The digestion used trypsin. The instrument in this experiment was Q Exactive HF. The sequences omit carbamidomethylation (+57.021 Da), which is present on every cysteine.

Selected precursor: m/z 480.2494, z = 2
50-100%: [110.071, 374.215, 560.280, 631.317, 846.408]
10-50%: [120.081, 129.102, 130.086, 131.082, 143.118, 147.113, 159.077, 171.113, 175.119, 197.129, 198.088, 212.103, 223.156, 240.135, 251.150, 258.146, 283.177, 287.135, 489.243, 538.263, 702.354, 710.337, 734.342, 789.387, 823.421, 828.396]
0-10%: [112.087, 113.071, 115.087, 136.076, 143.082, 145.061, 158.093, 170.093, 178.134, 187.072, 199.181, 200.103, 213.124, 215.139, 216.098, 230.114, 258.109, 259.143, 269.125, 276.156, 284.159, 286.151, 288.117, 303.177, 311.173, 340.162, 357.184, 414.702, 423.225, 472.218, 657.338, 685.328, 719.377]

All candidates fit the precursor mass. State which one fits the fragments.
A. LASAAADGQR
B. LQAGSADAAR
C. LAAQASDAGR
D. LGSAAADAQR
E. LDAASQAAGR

Option D. Matched b and y ions by option: 3 for A, 2 for B, 3 for C, 11 for D and 4 for E.

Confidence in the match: 0.99
Fragment ions: 112.087: imm. R-NH3; 115.087: int AA-CO; 131.082: int SA-CO; 143.082: int AA; 143.118: a2; 145.061: int GS; 158.093: y1-NH3; 159.077: int SA; 171.113: b2; 175.119: y1; 187.072: int AD; 198.088: int GSA-H2O; 200.103: int AQ; 212.103: int SAA-H2O; 216.098: int GSA; 230.114: int SAA; 240.135: b3-H2O; 258.109: int AAD; 258.146: b3; 286.151: y2-NH3; 287.135: int GSAA; 303.177: y2; 311.173: b4-H2O; 357.184: y3-NH3; 374.215: y3; 414.702: y9-H2O++; 472.218: y4-NH3; 489.243: y4; 560.280: y5; 631.317: y6; 685.328: y7-NH3; 702.354: y7; 789.387: y8; 828.396: y9-H2O; 846.408: y9